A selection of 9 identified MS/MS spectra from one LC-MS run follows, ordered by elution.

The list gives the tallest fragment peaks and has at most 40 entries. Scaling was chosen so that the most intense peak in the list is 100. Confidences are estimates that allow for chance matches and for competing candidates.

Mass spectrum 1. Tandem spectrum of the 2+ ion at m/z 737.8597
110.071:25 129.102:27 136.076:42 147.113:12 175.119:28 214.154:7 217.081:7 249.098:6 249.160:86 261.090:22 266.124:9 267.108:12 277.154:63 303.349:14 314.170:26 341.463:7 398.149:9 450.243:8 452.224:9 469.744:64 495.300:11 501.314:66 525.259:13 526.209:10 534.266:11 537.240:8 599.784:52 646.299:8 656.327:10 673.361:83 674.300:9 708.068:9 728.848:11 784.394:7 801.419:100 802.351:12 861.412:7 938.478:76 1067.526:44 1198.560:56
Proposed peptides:
* YIMEHQGDVQVR | 99%
Annotation: 801.419 y7, 249.160 a2, 673.361 y6, 938.478 y8, 501.314 y4, 469.744 y8(2+), 277.154 b2, 1198.560 y10, 599.784 y10(2+), 1067.526 y9, 136.076 immonium Y, 175.119 y1, 110.071 immonium H, 261.090 internal ME, 525.259 y9-18(2+), 267.108 internal EH, 802.351 b6, 728.848 parent-18(2+), 534.266 y9(2+), 656.327 y11(2+), 526.209 internal MEHQ, 266.124 internal HQ, 674.300 b5, 398.149 internal MEH, 537.240 b4, 646.299 a5, 784.394 y7-17, 249.098 internal EH-18

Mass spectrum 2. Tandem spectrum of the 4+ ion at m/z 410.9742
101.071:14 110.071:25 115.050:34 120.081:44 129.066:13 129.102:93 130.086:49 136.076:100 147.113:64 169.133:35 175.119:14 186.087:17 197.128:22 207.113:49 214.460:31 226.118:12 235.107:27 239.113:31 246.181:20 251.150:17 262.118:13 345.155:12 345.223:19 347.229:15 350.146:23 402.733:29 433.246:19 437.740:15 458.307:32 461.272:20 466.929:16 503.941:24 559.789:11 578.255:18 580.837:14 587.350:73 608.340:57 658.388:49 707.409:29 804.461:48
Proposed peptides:
* GGQTHLDKPVFNTVK | 99%
Annotation: 129.102 y1-18, 147.113 y1, 608.340 y5, 130.086 y1-17, 804.461 y7, 120.081 immonium F, 115.050 b2, 707.409 y6, 402.733 y7(2+), 110.071 immonium H, 461.272 y4, 246.181 y2, 433.246 y11(3+), 466.929 y12(3+), 347.229 y3, 101.071 immonium Q, 580.837 y10(2+)

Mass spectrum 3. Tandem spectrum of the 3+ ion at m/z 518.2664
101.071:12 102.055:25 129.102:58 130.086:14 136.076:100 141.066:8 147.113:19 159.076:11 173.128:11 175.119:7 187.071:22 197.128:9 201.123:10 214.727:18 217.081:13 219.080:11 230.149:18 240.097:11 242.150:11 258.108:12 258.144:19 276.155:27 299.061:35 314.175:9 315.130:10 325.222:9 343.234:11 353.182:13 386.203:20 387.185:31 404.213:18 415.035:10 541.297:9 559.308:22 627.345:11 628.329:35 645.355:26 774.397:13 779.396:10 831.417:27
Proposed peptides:
* TKLSEYGEQLQEK | 99%
Annotation: 136.076 immonium Y, 129.102 y1-18, 628.329 y5-17, 387.185 y3-17, 831.417 y7, 276.155 y2, 645.355 y5, 102.055 immonium E, 187.071 internal GE, 559.308 b5, 386.203 y3-18, 258.144 y2-18, 147.113 y1, 404.213 y3, 230.149 b2, 130.086 y1-17, 774.397 y6, 217.081 internal SE, 101.071 immonium Q, 258.108 internal EQ, 159.076 internal GE-28, 173.128 internal LS-28, 627.345 y5-18, 242.150 internal QL, 240.097 internal EQ-18, 343.234 b3, 315.130 internal GEQ, 779.396 b7, 201.123 internal LS, 541.297 b5-18, 325.222 b3-18, 314.175 y5-18(2+)

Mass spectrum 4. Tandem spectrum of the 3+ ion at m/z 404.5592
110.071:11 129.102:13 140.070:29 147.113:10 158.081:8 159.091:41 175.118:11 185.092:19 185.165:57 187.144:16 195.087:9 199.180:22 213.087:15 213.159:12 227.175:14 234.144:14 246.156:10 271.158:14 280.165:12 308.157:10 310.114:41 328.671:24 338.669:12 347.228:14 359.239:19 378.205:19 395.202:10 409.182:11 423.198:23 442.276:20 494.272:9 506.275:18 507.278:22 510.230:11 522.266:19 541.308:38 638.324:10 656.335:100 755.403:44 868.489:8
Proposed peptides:
* ETILVDGHISK | 99%
Annotation: 656.335 y6, 755.403 y7, 310.114 internal DGH, 541.308 y5, 328.671 y6(2+), 423.198 internal DGHI, 378.205 y7(2+), 213.087 b2-18, 271.158 y5(2+), 347.228 y3, 234.144 y2, 129.102 y1-18, 409.182 internal VDGH, 110.071 immonium H, 147.113 y1, 638.324 y6-18, 395.202 internal GHIS, 868.489 y8

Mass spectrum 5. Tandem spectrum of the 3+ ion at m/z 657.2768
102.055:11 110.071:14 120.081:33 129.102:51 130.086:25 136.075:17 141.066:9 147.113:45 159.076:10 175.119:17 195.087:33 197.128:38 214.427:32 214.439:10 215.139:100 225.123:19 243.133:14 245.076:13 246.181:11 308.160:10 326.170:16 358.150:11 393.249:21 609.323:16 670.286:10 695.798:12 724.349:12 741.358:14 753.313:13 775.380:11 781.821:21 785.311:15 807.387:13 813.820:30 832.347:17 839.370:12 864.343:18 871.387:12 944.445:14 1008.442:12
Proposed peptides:
* ELTGDDEAMHM(ox)DTDFVK | 99%
Annotation: 215.139 a2, 129.102 y1-18, 147.113 y1, 197.128 y3(2+), 120.081 immonium F, 813.820 y14(2+), 130.086 y1-17, 781.821 y14-64(2+), 393.249 y3, 225.123 b2-18, 864.343 y15(2+), 832.347 y15-64(2+), 609.323 y5, 326.170 b3-18, 785.311 y13(2+), 243.133 b2, 944.445 y8-64, 110.071 immonium H, 753.313 y13-64(2+), 807.387 y7-64, 245.076 internal DE, 1008.442 y8, 871.387 y7, 724.349 y6, 246.181 y2, 102.055 a1, 670.286 y11(2+), 159.076 internal TG, 141.066 internal TG-18

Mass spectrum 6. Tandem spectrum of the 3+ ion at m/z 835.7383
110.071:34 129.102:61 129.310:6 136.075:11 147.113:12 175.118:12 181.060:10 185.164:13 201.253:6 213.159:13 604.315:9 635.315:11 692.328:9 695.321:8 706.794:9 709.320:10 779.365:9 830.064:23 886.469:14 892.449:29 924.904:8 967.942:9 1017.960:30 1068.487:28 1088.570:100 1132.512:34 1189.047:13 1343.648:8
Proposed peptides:
* KLGATSVMAC(cam)C(cam)THPVLSGPAYER | 99%
Annotation: 1088.570 y10, 110.071 immonium H, 1132.512 y21(2+), 1017.960 y18(2+), 892.449 y8, 1068.487 y19(2+), 830.064 parent-17(3+), 213.159 internal VL, 1189.047 y22(2+), 185.164 internal VL-28, 175.118 y1, 136.075 immonium Y, 635.315 y5, 709.320 b13(2+), 692.328 y6, 779.365 y7, 604.315 y11-18(2+), 924.904 y16(2+)

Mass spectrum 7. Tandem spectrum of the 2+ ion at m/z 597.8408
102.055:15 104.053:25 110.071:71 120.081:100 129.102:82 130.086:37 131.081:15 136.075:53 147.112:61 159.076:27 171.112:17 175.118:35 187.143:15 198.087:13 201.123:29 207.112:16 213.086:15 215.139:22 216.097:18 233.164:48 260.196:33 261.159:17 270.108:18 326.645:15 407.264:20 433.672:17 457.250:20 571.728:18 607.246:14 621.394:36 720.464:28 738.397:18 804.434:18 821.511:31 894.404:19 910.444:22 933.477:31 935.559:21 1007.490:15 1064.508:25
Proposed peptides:
* TGTNTVTLFIK | 99%
Annotation: 120.081 immonium F, 129.102 y1-18, 147.112 y1, 130.086 y1-17, 621.394 y5, 260.196 y2, 821.511 y7, 720.464 y6, 159.076 b2, 935.559 y8, 407.264 y3, 131.081 a2

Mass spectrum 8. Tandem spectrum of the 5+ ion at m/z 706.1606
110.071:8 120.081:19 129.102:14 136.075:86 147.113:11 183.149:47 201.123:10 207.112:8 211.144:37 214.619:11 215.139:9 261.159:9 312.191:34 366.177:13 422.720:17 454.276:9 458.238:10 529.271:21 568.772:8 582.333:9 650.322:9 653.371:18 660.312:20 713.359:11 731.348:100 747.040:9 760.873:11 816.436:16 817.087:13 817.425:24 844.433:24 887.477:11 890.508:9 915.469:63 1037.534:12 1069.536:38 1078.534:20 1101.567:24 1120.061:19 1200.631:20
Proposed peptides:
* RASVDMAIAYPITPQSEVM(ox)HLVGDIYAQGHIK | 90%
Annotation: 731.348 b7, 136.075 immonium Y, 915.469 b9, 183.149 internal PI-28, 1069.536 y19(2+), 211.144 internal PI, 312.191 internal PIT, 1101.567 y10, 844.433 b8, 817.425 y22(3+) 13C, 529.271 b5, 660.312 b6, 1078.534 b10, 1200.631 y11, 1120.061 y20(2+), 653.371 y6, 422.720 b8(2+), 816.436 y7, 129.102 y1-18, 817.087 y22(3+), 366.177 b7(2+), 1037.534 y19-64(2+), 713.359 y19(3+), 147.113 y1, 887.477 a9, 458.238 b9(2+), 215.139 internal IT, 454.276 y4, 582.333 y5, 747.040 y20(3+), 110.071 immonium H

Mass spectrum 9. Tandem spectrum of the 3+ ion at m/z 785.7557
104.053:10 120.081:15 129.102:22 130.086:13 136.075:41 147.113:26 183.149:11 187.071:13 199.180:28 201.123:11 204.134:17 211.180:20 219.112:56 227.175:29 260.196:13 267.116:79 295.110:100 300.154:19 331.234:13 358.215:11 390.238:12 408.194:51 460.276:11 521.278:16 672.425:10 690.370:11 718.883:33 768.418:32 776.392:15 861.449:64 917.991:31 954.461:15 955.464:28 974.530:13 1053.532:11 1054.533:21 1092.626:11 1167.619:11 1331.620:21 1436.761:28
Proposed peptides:
* YMILLGEVGGTEEYKVIEAIK | 99%
Annotation: 295.110 b2, 267.116 a2, 861.449 y16(2+), 408.194 b3, 136.075 immonium Y, 718.883 y13(2+), 768.418 y14(2+), 917.991 y17(2+), 227.175 internal IL, 199.180 internal IL-28, 1436.761 y13, 147.113 y1, 129.102 y1-18, 300.154 internal LGE, 521.278 b4, 974.530 y18(2+), 130.086 y1-17, 331.234 y3, 187.071 internal GE, 260.196 y2, 1092.626 y9, 358.215 internal MIL, 460.276 y4, 690.370 y12(2+), 672.425 y6, 104.053 immonium M

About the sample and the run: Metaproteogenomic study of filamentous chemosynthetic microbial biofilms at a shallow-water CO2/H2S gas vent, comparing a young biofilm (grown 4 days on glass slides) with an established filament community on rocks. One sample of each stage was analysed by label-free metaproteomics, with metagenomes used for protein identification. Recorded for this sample: organism: microbial mat metagenome (Epsilon- and Gammaproteobacteria); material: filamentous microbial biofilm; setting: shallow-water marine gas vent, about 3 m depth; extract: total protein, Laemmli buffer and urea, in-gel trypsin digest; method: label-free nanoLC-MS/MS, C18, Q Exactive HF, data-dependent acquisition. The digesting enzyme was trypsin.